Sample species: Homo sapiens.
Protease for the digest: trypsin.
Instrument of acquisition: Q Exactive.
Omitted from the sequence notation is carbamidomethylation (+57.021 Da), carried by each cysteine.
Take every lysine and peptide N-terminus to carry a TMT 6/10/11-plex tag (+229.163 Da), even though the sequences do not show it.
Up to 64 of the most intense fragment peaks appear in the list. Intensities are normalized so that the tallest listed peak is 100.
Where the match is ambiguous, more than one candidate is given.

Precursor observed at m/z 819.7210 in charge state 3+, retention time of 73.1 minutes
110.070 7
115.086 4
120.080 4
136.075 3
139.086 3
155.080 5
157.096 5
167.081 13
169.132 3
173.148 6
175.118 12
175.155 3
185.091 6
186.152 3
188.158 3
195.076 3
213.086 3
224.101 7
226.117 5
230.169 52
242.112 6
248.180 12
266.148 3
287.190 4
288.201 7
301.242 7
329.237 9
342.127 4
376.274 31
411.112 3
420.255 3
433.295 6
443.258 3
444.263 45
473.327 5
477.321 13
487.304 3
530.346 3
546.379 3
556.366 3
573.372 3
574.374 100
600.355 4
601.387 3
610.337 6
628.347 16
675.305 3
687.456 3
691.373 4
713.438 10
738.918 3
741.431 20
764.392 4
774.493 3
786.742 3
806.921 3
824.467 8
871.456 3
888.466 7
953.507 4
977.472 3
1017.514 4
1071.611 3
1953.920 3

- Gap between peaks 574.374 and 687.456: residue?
  The spacing comes out at 113.082. That corresponds to leucine or isoleucine (L/I), residue mass 113.084.

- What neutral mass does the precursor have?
  Taking the proton mass 1.00728 off the m/z and then multiplying by 3 gives 2456.141 Da.

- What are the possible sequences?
    VDPSLM(ox)EDS(ph)DDGPSLPTK (fairly confident, 90%)
  VDPSLM(ox)EDSDDGPS(ph)LPTK (doubtful, 10%)

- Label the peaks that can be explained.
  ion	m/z
int. GP	155.080
int. PS-CO	157.096
int. PS-H2O	167.081
int. PS	185.091
int. DP	213.086
int. GPS-H2O	224.101
intact tag	230.169
int. GPS	242.112
a(1)	301.242
b(1)	329.237
y(1)	376.274
b(2)	444.263
y(2)	477.321
y(3)-H2O	556.366
y(3)	574.374
a(4)	600.355
b(4)-H2O	610.337
b(4)	628.347
y(4)	687.456
a(5)	713.438
b(5)	741.431
y(5)	774.493
b(6)-CH4SO	824.467
b(6)	888.466
b(7)-CH4SO	953.507
b(7)	1017.514